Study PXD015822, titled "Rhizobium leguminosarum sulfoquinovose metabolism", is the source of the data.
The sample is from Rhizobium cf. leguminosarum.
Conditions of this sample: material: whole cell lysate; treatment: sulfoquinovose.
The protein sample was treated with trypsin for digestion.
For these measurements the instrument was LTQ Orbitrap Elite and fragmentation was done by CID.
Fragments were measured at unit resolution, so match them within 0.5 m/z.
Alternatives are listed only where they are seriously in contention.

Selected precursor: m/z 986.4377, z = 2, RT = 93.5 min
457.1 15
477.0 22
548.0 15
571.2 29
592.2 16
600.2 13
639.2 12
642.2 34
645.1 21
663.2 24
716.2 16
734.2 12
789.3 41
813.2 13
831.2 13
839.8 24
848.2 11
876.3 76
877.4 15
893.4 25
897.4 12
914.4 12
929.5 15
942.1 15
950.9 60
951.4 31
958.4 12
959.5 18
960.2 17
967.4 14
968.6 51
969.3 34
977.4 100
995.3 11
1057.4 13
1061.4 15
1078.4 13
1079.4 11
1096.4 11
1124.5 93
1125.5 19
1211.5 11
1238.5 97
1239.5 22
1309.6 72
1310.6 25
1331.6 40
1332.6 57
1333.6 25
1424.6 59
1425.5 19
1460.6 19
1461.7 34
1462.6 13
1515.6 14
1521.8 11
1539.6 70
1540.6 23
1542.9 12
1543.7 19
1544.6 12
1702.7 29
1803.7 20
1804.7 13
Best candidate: APTYDDANFTSFANYFK
Certainty: almost certain, 99%
PTMs: none | Share of listed intensity explained: 57% | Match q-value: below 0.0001 | Residues the ladder does not order: Y15-K17
Annotation: 457.1 y3+ | 571.2 y4+ | 642.2 y5+ | 789.3 y6+ | 876.3 y7+ | 1124.5 y9+ | 1238.5 y10+ | 1309.6 y11+ | 1424.6 y12+ | 1539.6 y13+ | 1702.7 y14+ | 1803.7 y15+ | 950.9 y16++ | 548.0 b5+ | 663.2 b6+ | 734.2 b7+ | 848.2 b8+ | 995.3 b9+ | 1096.4 b10+ | 1515.6 b14+ | 645.1 b6-H2O+ | 716.2 b7-H2O+ | 831.2 b8-NH3+ | 1078.4 b10-H2O+ | 877.4 y7+ iso1 | 1125.5 y9+ iso1 | 1239.5 y10+ iso1 | 1310.6 y11+ iso1 | 1425.5 y12+ iso1 | 1540.6 y13+ iso1 | 1804.7 y15+ iso1